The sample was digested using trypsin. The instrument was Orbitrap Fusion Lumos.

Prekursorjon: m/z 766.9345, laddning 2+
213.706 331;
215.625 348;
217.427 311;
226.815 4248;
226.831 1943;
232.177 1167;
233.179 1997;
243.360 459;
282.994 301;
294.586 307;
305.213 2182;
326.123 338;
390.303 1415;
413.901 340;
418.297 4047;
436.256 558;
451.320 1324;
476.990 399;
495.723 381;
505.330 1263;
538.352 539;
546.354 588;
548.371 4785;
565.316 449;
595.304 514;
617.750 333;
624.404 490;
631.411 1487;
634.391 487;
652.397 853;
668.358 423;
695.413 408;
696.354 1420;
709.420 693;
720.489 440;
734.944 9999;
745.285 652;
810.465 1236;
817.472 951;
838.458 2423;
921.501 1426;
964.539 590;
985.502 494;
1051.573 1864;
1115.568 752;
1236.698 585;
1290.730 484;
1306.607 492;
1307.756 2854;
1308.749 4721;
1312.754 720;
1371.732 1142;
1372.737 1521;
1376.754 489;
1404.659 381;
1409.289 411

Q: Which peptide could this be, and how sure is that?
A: [+304.2071]-ISFGEM[+15.9949]PK[+304.2071]
Estimated confidence: 0.99
Alternatives: none

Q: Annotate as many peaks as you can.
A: 305.21 -> whole tag | 390.30 -> a1 | 418.30 -> b1 | 451.32 -> y1 | 505.33 -> b2 | 548.37 -> y2 | 624.40 -> a3 | 631.41 -> y3-CH4SO | 634.39 -> b3-H2O | 652.40 -> b3 | 695.41 -> y3 | 709.42 -> b4 | 810.47 -> a5 | 817.47 -> y5-CH4SO | 838.46 -> b5 | 921.50 -> b6-CH4SO | 964.54 -> y6-CH4SO | 985.50 -> b6 | 1051.57 -> y7-CH4SO | 1115.57 -> y7

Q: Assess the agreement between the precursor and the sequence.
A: -1.4 ppm, based on a calculated m/z of 766.9355.

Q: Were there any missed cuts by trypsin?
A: There are none.

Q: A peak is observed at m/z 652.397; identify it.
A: The ion b3 accounts for m/z 652.397: the first 3 residues (ISF), charge 1+.